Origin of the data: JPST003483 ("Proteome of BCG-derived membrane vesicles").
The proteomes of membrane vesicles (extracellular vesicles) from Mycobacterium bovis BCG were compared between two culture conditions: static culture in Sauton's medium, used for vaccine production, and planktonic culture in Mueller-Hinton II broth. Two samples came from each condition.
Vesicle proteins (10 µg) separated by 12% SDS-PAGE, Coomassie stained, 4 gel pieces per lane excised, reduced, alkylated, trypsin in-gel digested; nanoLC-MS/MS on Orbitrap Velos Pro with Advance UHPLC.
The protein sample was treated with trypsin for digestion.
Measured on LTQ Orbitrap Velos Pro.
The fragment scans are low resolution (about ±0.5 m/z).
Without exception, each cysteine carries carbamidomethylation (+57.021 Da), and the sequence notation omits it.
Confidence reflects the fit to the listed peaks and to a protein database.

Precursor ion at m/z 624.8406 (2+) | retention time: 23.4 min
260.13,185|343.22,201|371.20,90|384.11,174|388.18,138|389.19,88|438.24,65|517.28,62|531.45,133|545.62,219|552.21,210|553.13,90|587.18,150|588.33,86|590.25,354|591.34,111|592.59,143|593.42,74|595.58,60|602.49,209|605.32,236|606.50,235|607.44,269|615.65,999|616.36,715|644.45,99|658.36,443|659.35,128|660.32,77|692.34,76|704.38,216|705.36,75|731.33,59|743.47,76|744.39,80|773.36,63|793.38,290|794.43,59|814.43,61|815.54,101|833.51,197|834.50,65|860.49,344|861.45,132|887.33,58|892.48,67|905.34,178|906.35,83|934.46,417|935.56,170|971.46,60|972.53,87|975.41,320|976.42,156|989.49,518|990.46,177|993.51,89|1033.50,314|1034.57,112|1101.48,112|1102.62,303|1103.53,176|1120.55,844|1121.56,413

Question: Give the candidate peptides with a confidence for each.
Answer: KSVTEVSEELK
Confidence: secure
Other contenders: none in contention

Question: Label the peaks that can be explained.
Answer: 260.13 y2, 371.20 y3-H2O, 388.18 a4, 605.32 y5, 615.65 p-H2O^2+, 644.45 b6, 704.38 y6, 705.36 y6 M+1, 731.33 b7, 833.51 y7, 834.50 y7 M+1, 860.49 b8, 861.45 b8 M+1, 934.46 y8, 935.56 y8 M+1, 971.46 b9-H2O, 972.53 b9-NH3, 989.49 b9, 990.46 b9 M+1, 1033.50 y9, 1034.57 y9 M+1, 1102.62 b10, 1120.55 y10, 1121.56 y10 M+1

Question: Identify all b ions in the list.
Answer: b6, b7, b8, b9 and b10.

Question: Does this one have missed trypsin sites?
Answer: Yes: after K1 (1 in all).

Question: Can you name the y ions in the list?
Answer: y2, y5, y6, y7, y8, y9 and y10.

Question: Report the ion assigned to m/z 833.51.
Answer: Identity of m/z 833.51: y7 - the last 7 residues (EVSEELK), charge 1+.